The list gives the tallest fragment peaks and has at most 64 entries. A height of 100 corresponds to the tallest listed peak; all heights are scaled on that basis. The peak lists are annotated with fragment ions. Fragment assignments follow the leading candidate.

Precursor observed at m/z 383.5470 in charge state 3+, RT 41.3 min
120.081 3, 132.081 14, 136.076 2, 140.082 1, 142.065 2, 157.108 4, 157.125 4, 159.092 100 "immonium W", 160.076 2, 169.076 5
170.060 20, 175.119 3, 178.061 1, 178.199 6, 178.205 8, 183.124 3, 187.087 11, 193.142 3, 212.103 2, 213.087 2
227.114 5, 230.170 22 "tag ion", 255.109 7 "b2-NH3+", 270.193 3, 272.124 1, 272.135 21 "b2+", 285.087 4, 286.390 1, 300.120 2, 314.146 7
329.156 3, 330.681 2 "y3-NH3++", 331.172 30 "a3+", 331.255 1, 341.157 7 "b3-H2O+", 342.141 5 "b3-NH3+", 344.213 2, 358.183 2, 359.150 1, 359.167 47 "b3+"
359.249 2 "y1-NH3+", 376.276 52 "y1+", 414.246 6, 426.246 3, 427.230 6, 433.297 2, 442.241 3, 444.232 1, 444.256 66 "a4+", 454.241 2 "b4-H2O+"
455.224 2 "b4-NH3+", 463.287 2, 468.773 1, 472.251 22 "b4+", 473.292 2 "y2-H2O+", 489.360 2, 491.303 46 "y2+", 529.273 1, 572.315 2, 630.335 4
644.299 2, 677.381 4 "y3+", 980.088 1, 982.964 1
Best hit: RDSLWDK(tmt) - 99%
Modified residues: a TMT 6/10/11-plex tag on K7
Error: +0.3 ppm
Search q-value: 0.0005
Protein: Long-chain-fatty-acid--CoA ligase 5 (Acsl5, Q8JZR0)
Protein positions: 393-399
Taxon: Mus musculus
Observed mass: 1147.619 Da

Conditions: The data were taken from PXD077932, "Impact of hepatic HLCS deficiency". This sample is of Mus musculus origin. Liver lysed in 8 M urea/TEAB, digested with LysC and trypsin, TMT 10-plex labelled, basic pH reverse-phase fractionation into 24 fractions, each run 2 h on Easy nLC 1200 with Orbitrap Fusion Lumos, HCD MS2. Sample details: run type: fraction series; material: liver; genotype: Hlcs floxed; time: 24 h fasted; tmt mix: eGFP-injected control and iCre-injected Hlcs liver knockout; fraction: 17. Proteolysis was carried out with trypsin. Note that the data were acquired on Orbitrap Fusion Lumos with HCD fragmentation.